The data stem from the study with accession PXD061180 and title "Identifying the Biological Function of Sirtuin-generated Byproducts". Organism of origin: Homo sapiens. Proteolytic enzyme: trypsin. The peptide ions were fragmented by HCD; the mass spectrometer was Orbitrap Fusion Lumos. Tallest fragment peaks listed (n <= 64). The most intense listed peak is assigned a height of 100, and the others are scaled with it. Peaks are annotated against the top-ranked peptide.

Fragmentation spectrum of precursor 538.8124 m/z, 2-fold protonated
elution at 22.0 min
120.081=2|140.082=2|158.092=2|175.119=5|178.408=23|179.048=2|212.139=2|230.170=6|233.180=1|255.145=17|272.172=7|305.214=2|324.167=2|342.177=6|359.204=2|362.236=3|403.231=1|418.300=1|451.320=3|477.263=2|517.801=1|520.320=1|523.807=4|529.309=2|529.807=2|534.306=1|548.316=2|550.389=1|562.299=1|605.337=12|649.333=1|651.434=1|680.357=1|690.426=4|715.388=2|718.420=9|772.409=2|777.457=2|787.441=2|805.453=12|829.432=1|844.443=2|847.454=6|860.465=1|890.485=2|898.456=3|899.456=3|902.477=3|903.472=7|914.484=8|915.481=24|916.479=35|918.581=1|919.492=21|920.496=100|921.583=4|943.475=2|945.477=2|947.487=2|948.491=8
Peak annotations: y1 +R 175.119, y2 +P 272.172, y3 +S 359.204, y5 +GI 529.309, y6 +W 715.388, b1 +[+304.2071]-G 362.236, b2 +W 548.316, b3 +G 605.337, b4 +I 718.420, b5 +S 805.453, y1-NH3 158.092, y2-NH3 255.145, y3-NH3 342.177, b5-H2O 787.441, a2 520.320, a4 690.426, a5 777.457, precursor-H2O(2+) 529.807, intact tag 305.214
First choice: [+304.2071]-GWGISPR
Assignment confidence: firm
Elemental formula: C43[13C]7H78N12[15N]2O12 | Share of listed intensity explained: 24% | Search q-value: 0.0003 | Neutral mass: 1075.610 Da | Order not fixed by the main ion series: none